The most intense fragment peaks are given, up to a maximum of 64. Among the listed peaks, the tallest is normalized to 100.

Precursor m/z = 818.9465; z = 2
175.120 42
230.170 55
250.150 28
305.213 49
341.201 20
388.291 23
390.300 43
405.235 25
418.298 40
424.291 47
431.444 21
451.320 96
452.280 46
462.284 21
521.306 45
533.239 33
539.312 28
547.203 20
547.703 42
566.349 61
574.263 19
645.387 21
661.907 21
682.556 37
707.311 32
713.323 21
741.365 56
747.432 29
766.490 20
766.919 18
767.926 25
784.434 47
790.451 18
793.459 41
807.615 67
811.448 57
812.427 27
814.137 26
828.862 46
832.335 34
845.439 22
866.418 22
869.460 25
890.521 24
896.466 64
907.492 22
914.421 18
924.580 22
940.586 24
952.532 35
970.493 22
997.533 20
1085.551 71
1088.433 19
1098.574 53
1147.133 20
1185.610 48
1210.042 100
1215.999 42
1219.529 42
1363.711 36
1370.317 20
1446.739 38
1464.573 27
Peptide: [TMTpro]-FSC[Carbamidomethyl]LGTTDK[TMTpro]
P(correct): 99%
Mods: a TMTpro tag on the N-terminus, carbamidomethylation on C3 and a TMTpro tag on K9 | Chemical formula: C59[13C]14H119N13[15N]4O22S | Calculated mass: 1635.8787 Da | Share of listed intensity explained: 26% | Bond coverage: 7 of 8 | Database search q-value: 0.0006 | From protein: Protein ILRUN (ILRUN, Q9H6K1) | Location: 16-24 | Observed mass: 1635.878 Da | Order not fixed by the main ion series: C3-L4
Fragment ions: 451.320 y1 +K[TMTpro], 566.349 y2 +D, 1098.574 y7, 1185.610 y8 +S, 452.280 b1 +[TMTpro]-F, 539.312 b2 +S, 812.427 b4 +C[Carbamidomethyl]L, 869.460 b5 +G, 970.493 b6 +T, 521.306 b2-H2O, 424.291 a1, 784.434 a4, 305.213 intact tag

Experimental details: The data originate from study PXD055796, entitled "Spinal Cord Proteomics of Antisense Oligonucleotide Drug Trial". Sample origin: Homo sapiens. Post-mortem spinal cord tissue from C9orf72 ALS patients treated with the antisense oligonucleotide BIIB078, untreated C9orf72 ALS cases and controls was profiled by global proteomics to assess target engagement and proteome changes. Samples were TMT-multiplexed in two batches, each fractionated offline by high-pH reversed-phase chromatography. Recorded for this sample: run type: fraction series; material: spinal cord tissue; extract: high-pH reversed-phase peptide fraction; fraction: 06. Proteins were subjected to digestion with trypsin. MS2 spectra: HCD, acquired on Orbitrap Astral.